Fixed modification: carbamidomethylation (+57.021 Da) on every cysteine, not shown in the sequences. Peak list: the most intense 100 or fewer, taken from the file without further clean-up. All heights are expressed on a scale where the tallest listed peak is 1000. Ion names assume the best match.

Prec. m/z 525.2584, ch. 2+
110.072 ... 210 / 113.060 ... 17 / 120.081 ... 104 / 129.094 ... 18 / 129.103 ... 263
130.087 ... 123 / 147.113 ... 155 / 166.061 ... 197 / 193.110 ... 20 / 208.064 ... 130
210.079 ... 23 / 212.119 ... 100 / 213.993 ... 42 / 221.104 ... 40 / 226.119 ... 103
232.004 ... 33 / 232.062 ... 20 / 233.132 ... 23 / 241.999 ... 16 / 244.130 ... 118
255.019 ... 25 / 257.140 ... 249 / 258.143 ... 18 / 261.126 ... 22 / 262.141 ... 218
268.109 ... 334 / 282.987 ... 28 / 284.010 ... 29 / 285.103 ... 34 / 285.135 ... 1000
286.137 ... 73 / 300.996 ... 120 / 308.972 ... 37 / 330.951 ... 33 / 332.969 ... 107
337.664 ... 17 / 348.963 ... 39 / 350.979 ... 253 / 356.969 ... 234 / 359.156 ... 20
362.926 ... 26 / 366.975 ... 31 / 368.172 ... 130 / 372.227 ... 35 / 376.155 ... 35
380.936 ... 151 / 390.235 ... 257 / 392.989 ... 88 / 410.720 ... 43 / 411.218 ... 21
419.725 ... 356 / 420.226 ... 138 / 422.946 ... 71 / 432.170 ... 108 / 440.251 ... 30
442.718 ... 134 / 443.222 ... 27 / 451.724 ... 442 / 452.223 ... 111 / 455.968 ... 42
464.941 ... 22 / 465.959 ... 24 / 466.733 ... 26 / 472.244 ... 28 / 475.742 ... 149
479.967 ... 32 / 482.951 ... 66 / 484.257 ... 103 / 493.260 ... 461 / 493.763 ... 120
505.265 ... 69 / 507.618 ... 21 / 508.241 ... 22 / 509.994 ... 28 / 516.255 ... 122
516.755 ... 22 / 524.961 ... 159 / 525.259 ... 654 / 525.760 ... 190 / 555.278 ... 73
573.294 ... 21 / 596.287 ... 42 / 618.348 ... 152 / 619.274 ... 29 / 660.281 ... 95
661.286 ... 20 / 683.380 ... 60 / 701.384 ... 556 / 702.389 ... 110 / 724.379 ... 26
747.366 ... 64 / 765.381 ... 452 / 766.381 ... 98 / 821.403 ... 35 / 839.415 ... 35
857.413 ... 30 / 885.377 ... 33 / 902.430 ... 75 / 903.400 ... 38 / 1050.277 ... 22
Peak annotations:
y1 +K: 147.113
y2 +D: 262.141
y3 +K: 390.235
y4 +D: 505.265
y5 +L: 618.348
y6 +M(+15.99): 765.381
y7²⁺ +H: 451.724
b2 +FH: 285.135
b3 +M(+15.99): 432.170
b5 +LD: 660.281
b7 +KD: 903.400
y1-H2O: 129.103
y1-NH3: 130.087
y2-H2O: 244.130
y3-H2O: 372.227
y6-CH4SO: 701.384
y6-H2O: 747.366
y7-CH4SO²⁺: 419.725
y7-H2O²⁺: 442.718
b3-CH4SO: 368.172
b5-CH4SO: 596.287
b6-CH4SO: 724.379
a2: 257.140
parent-CH4SO²⁺: 493.260
parent-H2O²⁺: 516.255
parent²⁺: 525.259
M(+15.99)L-CO internal: 233.132
M(+15.99)L internal: 261.126
HM(+15.99) internal: 285.103
DKD internal: 359.156
M(+15.99)LD internal: 376.155
LDKD internal: 472.244
imm. H: 110.072
imm. F: 120.081
a2 13C: 258.143
b2 13C: 286.137
y7-CH4SO²⁺ 13C: 420.226
y7-H2O²⁺ 13C: 443.222
y7²⁺ 13C: 452.223
parent-CH4SO²⁺ 13C: 493.763
parent-H2O²⁺ 13C: 516.755
parent²⁺ 13C: 525.760
b5 13C: 661.286
y6-CH4SO 13C: 702.389
y6 13C: 766.381
Proposed peptides:
* FHM(+15.99)LDKDK, confident
Molecular formula: C46H72N12O14S
Theoretical neutral mass: 1048.5012 Da
Bonds covered: 7 of 7
From protein: Parvalbumin alpha (PVALB, P20472)
Taxon: Homo sapiens
Neutral mass: 1048.502 Da
Order not shown by the fragments: none

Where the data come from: Taxonomy: Homo sapiens. Fragmentation by HCD.